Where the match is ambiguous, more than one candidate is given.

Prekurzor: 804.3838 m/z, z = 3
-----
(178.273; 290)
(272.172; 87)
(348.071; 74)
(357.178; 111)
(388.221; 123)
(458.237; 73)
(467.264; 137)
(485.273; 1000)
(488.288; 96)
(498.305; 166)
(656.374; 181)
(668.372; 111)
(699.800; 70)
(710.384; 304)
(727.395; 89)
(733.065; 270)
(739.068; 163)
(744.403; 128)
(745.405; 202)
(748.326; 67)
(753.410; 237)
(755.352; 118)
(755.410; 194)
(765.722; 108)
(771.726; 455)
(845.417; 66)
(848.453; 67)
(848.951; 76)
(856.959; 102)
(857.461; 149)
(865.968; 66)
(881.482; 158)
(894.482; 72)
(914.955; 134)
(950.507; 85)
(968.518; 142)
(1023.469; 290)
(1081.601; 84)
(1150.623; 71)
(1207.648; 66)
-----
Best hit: LRLDTGPQSLS[Phospho]GKST[Phospho]PQPPSGK
Conf.: toss-up
Other possibilities: LRLDTGPQSLS[Phospho]GKS[Phospho]TPQPPSGK, long shot; LRLDTGPQSLSGKS[Phospho]T[Phospho]PQPPSGK, long shot
The site of the modification is ambiguous.
Measured neutral mass: 2410.130 Da
Annotation for the leading candidate: y4 388.22, y5 485.27, y7 710.38, b4 498.31, b6 656.37, b8 881.48, b9 968.52, b10 1081.60, y5-H2O 467.26, b9-H2O 950.51, b11-H3PO4 1150.62, b12-H3PO4 1207.65, b13-H3PO4^2 668.37, b17-H3PO4^2 914.96, parent-H3PO4^3 771.73

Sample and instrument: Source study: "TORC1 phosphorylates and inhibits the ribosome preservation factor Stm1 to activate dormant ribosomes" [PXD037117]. Organisms in this study: Saccharomyces cerevisiae and Homo sapiens. Sample details: extract: phosphopeptides (Fe(III)-IMAC enrichment). Acquired on Orbitrap Fusion Lumos.